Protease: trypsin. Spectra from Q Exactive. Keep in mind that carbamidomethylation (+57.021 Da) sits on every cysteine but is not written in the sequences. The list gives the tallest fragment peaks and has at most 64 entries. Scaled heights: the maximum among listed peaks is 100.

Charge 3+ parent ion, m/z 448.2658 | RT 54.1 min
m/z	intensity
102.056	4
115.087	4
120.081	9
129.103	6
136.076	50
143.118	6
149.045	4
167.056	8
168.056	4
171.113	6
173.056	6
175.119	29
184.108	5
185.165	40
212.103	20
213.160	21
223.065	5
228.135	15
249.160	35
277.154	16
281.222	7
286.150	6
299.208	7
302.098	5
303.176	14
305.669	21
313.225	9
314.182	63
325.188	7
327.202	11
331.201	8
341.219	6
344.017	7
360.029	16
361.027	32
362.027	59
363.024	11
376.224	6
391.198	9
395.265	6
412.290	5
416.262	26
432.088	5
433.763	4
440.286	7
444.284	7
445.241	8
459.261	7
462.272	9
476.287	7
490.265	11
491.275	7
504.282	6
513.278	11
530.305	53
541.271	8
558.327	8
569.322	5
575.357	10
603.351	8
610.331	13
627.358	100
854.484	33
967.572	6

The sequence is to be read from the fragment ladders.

The precursor's neutral mass is 1341.776 Da, given m/z 448.2658 and charge 3+.

Stepping through the y ions from the C-terminus, beginning from water plus a proton (19.018):
y1 175.119: +156.101 = R
y2 303.176: +128.057 = Q
y3 416.262: +113.086 = L/I
y4 530.305: +114.043 = N
y5 627.358: +97.053 = P
y? 854.484: +227.126 = tentatively A + R, or L/I + N, or Q + V, order unknown
y? 967.572: +113.088 = L/I
MH+ - last y ion: 375.21 = a gap of unknown composition

For the b series, read from the N-terminus and start from a proton (1.007):
b2 213.160: +212.153 = tentatively L/I + V, order unknown
b3 376.224: +163.064 = Y
b? 603.351: +227.127 = tentatively A + R, or L/I + N, or Q + V, order unknown

Joining the ladders at b 603.351 and y 854.484: 114.04 = a gap consistent with N, or G + G
Joining the ladders at b 603.351 and y 627.358: 113.08 = L/I

Sequence with mass gaps: [212.153 Da]YL[114.04 Da]LPNLQR. Any L could be I.

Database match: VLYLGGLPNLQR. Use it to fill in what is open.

212.153 Da is VL, whose residues add up to 212.152.
114.04 Da is GG, whose residues add up to 114.043.
The peptide's calculated mass is 1341.777 Da.

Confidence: almost certain, 99%
Peak labels: y5 627.358 | y5^2 314.182 | y4 530.305 | Y immonium 136.076 | a2 185.165 | internal-LY-28 249.160 | y8 854.484 | y1 175.119 | y3 416.262 | y5-17^2 305.669 | b2 213.160 | internal-PN 212.103 | internal-LY 277.154 | internal-NL 228.135 | y2 303.176 | y5-17 610.331 | y4-17 513.278 | a6 575.357 | internal-YLGG 391.198 | b6 603.351 | internal-LPN 325.188 | y2-17 286.150 | internal-LG-28 143.118 | y9 967.572 | b3 376.224 | internal-LGGL 341.219 | internal-LG 171.113 | internal-PN-28 184.108